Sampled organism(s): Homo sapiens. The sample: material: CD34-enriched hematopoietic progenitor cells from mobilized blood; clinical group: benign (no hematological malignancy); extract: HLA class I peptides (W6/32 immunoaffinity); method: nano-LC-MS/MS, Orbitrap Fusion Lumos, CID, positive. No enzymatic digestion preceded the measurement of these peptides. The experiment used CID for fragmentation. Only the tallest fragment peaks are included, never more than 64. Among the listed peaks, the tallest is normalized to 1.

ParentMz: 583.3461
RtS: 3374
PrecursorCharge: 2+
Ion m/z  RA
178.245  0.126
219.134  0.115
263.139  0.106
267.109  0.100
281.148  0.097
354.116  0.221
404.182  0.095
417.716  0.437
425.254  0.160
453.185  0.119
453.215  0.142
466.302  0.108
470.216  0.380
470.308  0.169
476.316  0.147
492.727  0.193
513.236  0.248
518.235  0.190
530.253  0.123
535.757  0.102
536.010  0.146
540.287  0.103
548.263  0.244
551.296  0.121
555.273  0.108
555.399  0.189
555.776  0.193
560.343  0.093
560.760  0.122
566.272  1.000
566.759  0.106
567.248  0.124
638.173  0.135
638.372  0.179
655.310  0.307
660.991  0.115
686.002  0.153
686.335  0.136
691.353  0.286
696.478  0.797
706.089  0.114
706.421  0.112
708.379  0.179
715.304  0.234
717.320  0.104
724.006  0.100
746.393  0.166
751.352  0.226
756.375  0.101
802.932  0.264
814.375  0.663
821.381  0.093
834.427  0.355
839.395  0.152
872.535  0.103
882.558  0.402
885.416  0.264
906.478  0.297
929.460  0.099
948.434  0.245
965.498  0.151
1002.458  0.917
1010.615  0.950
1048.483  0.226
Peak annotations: y3 +WQH 470.216, b4 470.308, b6 +LI 696.478, b7 +W 882.558, b8 +Q 1010.615, y2-17 267.109, y3-17 453.185, y4-17 566.272
Leading candidate: SRLLLIWQH
Confidence: confident
Also possible: none found
PTMs: none
Monoisotopic mass: 1164.6768 Da
Precursor error: +0.8 ppm
Explained intensity: 27%
Bond coverage: 4 of 8
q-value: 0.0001
From protein: E3 ubiquitin-protein ligase UBR4 (UBR4, Q5T4S7)
Position in protein: 758-766
Taxon: Homo sapiens
Likely interfering peptide: KFYTDPSYF (2+), giving y4 513.236, b5 655.310, b7 839.395, b8 1002.458